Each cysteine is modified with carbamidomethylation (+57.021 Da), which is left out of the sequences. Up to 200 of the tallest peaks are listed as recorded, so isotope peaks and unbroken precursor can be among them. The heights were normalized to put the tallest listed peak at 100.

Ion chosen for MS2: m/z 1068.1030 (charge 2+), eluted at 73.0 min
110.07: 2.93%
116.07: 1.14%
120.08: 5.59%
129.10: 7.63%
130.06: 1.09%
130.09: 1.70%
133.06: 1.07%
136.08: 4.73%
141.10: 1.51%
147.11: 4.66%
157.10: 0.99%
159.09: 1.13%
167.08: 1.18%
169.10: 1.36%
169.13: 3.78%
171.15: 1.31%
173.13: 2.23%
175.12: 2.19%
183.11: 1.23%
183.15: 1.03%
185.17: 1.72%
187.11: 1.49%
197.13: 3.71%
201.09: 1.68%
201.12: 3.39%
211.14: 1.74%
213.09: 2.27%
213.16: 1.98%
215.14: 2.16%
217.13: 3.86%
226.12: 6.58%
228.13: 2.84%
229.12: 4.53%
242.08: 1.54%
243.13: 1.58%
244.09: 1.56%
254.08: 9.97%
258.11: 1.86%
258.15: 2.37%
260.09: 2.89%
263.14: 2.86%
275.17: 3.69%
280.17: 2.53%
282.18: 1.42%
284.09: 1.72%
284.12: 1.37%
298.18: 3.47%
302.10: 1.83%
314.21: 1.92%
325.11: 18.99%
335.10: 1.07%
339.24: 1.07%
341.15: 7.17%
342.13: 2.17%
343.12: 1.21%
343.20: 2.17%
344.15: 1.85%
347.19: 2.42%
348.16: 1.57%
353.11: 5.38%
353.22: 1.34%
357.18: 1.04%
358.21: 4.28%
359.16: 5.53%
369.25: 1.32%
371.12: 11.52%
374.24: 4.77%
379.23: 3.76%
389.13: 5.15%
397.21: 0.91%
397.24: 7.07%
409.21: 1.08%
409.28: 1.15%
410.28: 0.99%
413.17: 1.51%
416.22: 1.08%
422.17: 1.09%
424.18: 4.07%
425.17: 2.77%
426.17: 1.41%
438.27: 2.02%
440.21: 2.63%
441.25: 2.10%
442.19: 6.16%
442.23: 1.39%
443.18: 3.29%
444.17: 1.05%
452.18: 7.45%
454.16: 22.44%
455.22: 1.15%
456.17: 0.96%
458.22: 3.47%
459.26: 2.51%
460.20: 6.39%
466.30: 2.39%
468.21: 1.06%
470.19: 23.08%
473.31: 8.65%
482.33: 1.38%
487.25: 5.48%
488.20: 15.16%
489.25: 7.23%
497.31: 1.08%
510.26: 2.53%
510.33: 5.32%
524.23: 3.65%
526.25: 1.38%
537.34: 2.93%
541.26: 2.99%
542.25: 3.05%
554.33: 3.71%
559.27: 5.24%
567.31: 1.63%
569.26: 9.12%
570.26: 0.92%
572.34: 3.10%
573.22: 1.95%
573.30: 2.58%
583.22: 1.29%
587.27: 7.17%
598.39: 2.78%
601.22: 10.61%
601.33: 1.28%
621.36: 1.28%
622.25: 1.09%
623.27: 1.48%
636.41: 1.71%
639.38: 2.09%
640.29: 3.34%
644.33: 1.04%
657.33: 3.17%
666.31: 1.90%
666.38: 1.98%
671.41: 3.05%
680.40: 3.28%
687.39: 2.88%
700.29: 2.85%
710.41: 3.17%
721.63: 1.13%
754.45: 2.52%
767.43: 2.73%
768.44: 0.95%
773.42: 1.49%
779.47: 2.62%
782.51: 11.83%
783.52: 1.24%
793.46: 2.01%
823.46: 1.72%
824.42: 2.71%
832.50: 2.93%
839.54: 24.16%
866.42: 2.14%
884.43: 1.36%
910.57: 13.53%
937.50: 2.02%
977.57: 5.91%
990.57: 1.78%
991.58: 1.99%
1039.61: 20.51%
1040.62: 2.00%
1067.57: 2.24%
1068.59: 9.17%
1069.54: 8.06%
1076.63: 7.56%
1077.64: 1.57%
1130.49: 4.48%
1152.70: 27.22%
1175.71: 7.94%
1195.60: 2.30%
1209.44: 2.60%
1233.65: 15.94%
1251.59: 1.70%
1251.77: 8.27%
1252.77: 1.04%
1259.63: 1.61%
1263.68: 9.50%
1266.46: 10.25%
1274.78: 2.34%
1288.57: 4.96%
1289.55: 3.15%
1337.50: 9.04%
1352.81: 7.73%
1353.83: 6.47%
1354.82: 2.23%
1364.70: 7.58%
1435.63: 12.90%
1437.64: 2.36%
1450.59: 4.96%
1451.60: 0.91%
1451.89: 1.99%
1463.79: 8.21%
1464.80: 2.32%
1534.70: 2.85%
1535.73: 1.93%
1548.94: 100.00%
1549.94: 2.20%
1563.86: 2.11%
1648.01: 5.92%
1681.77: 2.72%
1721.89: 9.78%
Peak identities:
129.10  y1-H2O+
130.09  y1-NH3+
147.11  y1+
169.10  internal SV-H2O
169.13  internal VP-CO
173.13  internal VT-CO
183.11  internal VT-H2O
183.15  internal PL-CO
185.17  internal VI-CO
187.11  internal SV
197.13  internal VP
201.09  internal EA
201.12  internal VT
211.14  internal PL
213.16  internal VI
215.14  internal IE-CO
226.12  internal AGP
228.13  internal VQ
242.08  internal DGS-H2O
243.13  internal IE
258.11  internal EAG
258.15  y2-NH3+
260.09  internal DGS
275.17  y2+
280.17  internal PVT-H2O
284.09  b3-H2O+
298.18  internal PVT
302.10  b3+
314.21  internal TVI
343.20  internal GSVV
359.16  internal DGSV
371.12  b4-H2O+
374.24  y3+
389.13  b4+
397.24  internal VPVT
409.28  internal PLVV
460.20  a5+
470.19  b5-H2O+
473.31  y4+
488.20  b5+
510.33  internal PVTVI
559.27  a6+
569.26  b6-H2O+
570.26  b6-H2O+ 13C
587.27  b6+
636.41  internal PLVVVQ
666.31  b7-H2O+
782.51  y7+
783.52  y7+ 13C
839.54  y8+
866.42  b9-H2O+
910.57  y9+
1039.61  y10+
1040.62  y10+ 13C
1152.70  y11+
1251.77  y12+
1252.77  y12+ 13C
1352.81  y13+
1451.89  y14+
1548.94  y15+
1549.94  y15+ 13C
1648.01  y16+
Possible identities:
#1 EDGSVVPVTVIEAGPLVVVQK - confident, 99%
Mods: none; Formula: C96H163N23O31; Precursor error: +1.4 ppm; Intensity explained: 47%; Cleavages seen: 16 of 20; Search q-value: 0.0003; Observed mass: 2134.191 Da

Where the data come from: The digesting enzyme was trypsin. The measurements were made on Orbitrap Exploris 480.